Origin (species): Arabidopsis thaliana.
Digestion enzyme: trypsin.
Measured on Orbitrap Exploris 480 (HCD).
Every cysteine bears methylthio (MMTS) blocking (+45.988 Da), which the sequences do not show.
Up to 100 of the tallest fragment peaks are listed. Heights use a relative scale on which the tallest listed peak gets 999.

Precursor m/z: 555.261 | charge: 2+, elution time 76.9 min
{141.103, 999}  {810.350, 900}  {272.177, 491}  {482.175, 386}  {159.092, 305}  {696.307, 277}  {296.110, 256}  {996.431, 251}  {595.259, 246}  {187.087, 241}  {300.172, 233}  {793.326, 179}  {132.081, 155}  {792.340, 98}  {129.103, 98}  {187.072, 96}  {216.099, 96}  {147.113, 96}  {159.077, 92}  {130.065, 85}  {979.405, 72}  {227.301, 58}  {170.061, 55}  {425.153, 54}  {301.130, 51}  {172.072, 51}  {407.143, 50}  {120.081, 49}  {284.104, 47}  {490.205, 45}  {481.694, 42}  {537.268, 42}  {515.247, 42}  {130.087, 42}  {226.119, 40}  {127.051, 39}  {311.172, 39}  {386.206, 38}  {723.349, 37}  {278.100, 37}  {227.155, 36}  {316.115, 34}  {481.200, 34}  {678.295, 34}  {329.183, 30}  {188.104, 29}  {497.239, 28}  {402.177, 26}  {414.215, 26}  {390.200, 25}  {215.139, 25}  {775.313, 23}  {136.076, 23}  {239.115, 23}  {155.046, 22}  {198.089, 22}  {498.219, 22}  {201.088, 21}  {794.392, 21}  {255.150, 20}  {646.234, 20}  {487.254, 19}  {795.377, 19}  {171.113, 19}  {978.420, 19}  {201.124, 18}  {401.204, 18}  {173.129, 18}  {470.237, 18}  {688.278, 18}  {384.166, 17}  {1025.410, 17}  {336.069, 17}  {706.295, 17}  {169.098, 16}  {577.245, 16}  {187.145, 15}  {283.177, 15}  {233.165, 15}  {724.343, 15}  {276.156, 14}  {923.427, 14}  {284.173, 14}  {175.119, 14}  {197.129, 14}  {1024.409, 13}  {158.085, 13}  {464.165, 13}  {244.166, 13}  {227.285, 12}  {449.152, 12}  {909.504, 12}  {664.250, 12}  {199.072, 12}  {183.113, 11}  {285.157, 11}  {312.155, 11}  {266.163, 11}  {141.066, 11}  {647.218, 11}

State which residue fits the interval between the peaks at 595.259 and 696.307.
Taking the difference yields 101.048, in agreement with threonine (T), residue mass 101.048.

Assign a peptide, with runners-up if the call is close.
LWNTLGECK (high)

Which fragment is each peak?
y1 = 147.113 | y2 = 296.110 | y3 = 425.153 | y4 = 482.175 | y5 = 595.259 | y6 = 696.307 | y7 = 810.350 | y8 = 996.431 | b2 = 300.172 | b3 = 414.215 | y1-H2O = 129.103 | y1-NH3 = 130.087 | y2-H2O = 278.100 | y3-H2O = 407.143 | y4-H2O = 464.165 | y5-H2O = 577.245 | y6-H2O = 678.295 | y7-H2O = 792.340 | y7-NH3 = 793.326 | y8-H2O = 978.420 | y8-NH3 = 979.405 | y8-NH3²⁺ = 490.205 | a2 = 272.177 | int. GE-CO = 159.077 | int. LG = 171.113 | int. GE = 187.072 | int. TL-CO = 187.145 | int. NT-CO = 188.104 | int. TL-H2O = 197.129 | int. NT-H2O = 198.089 | int. TL = 215.139 | int. NT = 216.099 | int. WN = 301.130 | int. NTL-H2O = 311.172 | int. NTL = 329.183 | int. GEC = 336.069 | int. WNT-H2O = 384.166 | int. NTLG = 386.206 | int. TLGE = 401.204 | int. WNT = 402.177 | int. LGEC = 449.152 | immonium W = 159.092

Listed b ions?
b2 and b3.

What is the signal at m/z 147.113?
At m/z 147.113 the ion is y1, which denotes the last residue (K), charge 1+.